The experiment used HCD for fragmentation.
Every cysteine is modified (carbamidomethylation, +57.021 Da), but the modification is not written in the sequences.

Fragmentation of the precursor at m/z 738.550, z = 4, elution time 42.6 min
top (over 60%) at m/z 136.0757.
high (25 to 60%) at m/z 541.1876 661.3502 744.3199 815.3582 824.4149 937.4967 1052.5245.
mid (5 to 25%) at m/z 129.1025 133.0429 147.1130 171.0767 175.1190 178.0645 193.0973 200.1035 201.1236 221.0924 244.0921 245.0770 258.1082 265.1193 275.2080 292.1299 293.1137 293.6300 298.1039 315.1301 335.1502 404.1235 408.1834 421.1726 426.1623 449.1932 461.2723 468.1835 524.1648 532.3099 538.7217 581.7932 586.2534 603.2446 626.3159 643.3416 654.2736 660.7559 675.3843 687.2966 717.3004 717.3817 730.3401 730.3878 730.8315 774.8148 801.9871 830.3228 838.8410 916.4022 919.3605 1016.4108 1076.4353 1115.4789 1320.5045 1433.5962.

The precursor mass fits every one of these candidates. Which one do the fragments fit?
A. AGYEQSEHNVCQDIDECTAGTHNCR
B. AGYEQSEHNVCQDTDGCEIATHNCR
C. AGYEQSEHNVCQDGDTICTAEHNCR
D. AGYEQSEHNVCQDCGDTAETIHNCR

A, that is, AGYEQSEHNVCQDIDECTAGTHNCR. The b and y ions that match come to 23 for A, 14 for B, 13 for C and 13 for D.

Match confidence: 99%
Fragment ions:
m/z 136.0757: immonium Y
m/z 744.3199: y6
m/z 815.3582: y7
m/z 193.0973: int(GY-CO)
m/z 660.7559: y11++
m/z 916.4022: y8
m/z 1076.4353: y9
m/z 1320.5045: y11
m/z 133.0429: immonium C(cam)
m/z 449.1932: y3
m/z 244.0921: int(QD)
m/z 404.1235: int(CQD)
m/z 265.1193: int(YE-CO)
m/z 292.1299: b3
m/z 687.2966: y5
m/z 717.3004: y12++
m/z 293.1137: int(YE)
m/z 586.2534: y4
m/z 335.1502: y2
m/z 293.6300: y4++
m/z 838.8410: y14++
m/z 774.8148: y13++
m/z 603.2446: y10++
m/z 468.1835: int(SEHN)
m/z 245.0770: int(DE)
m/z 258.1082: int(EQ)
m/z 1016.4108: b9
m/z 1433.5962: y12
m/z 538.7217: y9++
m/z 175.1190: y1
m/z 830.3228: y14-NH3++
m/z 408.1834: y7++
m/z 1115.4789: b10
m/z 221.0924: int(GY)
m/z 421.1726: b4